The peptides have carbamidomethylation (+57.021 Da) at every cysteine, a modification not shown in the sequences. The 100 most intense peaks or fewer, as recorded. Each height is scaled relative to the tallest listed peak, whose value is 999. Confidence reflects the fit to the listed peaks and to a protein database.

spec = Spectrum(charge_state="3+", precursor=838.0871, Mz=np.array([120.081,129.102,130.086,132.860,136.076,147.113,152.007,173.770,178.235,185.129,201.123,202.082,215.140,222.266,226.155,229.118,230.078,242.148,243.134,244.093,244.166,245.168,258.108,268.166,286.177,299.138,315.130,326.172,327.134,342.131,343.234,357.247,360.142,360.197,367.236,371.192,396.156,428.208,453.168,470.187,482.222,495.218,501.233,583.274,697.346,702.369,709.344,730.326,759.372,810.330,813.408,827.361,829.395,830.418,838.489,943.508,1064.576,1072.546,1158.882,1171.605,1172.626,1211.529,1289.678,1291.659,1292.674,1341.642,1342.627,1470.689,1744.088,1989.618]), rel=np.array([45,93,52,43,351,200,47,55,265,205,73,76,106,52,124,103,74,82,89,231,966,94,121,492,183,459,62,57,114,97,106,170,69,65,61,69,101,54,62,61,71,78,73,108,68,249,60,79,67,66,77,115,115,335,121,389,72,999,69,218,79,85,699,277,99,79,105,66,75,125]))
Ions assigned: 1072.546 y9+, 244.166 y2+, 299.138 a2+, 943.508 y8+, 136.076 Imm-Y, 830.418 y7+, 702.369 y6+, 244.093 internal NE, 1171.605 y10+, 147.113 y1+, 226.155 y2-H2O+, 258.108 internal QE, 827.361 b7+, 327.134 b2+, 343.234 y3+, 215.140 internal EI-CO, 229.118 internal VE, 396.156 b3-H2O+, 342.131 internal ETE-H2O, 245.168 y2+ iso1, 129.102 y1-H2O+, 243.134 internal EI, 1211.529 b11-NH3+, 242.148 internal LQ, 1341.642 b12+, 495.218 b4-H2O+, 813.408 y7-NH3+, 202.082 internal SN, 201.123 internal IS, 360.142 internal ETE, 371.192 internal ELQ, 810.330 b7-NH3+, 315.130 internal ANE, 326.172 internal EVP, 130.086 y1-NH3+
Sequence: YYSVANEISSNLVELQETEVPK, high
Elemental formula: C111H174N26O40
Calculated monoisotopic mass: 2511.2381 Da
Mass error: +0.6 ppm
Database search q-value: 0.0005
Protein match: 2-aminoethanethiol dioxygenase (LOC113495500, A0A7E5VP18)
Protein positions: 253-274
Organism: Trichoplusia ni
Measured neutral mass: 2511.239 Da

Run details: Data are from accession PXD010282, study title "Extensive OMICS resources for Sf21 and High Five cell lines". The study covers Spodoptera frugiperda and Trichoplusia ni. Recorded for this sample: strain: High Five; material: cells; extract: tryptic peptides, high pH reversed-phase prefractionated; method: MaxQuant Andromeda peak list, HCD FTMS. Proteins were subjected to digestion with trypsin. Peaks come from MaxQuant's processed lists, in which most multiply charged fragments are given as 1+.